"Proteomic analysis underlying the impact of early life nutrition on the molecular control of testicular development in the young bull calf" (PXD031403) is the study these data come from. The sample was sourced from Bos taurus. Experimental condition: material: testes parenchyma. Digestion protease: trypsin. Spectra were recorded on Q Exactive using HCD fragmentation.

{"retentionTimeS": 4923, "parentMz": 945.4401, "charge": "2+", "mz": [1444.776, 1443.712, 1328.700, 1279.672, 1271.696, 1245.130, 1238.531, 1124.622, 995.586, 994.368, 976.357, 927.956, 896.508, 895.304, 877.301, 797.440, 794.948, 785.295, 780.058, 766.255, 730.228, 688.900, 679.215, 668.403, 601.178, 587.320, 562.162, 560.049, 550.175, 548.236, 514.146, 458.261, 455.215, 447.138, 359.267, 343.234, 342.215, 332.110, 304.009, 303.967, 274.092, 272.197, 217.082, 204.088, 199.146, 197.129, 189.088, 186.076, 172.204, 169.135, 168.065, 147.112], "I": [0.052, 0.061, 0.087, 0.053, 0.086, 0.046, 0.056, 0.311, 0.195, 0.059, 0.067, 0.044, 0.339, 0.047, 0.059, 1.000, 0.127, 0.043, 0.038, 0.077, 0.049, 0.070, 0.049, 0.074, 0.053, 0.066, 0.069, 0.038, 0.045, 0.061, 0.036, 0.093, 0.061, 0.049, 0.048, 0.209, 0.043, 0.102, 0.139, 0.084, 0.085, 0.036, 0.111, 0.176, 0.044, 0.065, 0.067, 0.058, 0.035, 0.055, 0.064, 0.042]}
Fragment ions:
ion	m/z
y1	147.112
y3	343.234
y4	458.261
y7	797.440
y8	896.508
y9	995.586
y10	1124.622
y11	1271.696
y12	1328.700
b2	217.082
b3	332.110
b4	447.138
b5	562.162
b7	766.255
b8	895.304
b9	994.368
b6-H2O	601.178
b8-H2O	877.301
b9-H2O	976.357
a2	189.088
internal VP-CO	169.135
internal VP	197.129
internal VV	199.146
internal PIED	455.215
Putative IDs:
- SEDDDGFEVVPIEDPVK (99%)
PTMs: none; Molecular formula: C82H124N18O33; Calculated monoisotopic mass: 1888.8578 Da; Precursor error: +4.1 ppm; Intensity explained: 65%; Cleavages seen: 12 of 16; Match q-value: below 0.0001; Measured neutral mass: 1888.866 Da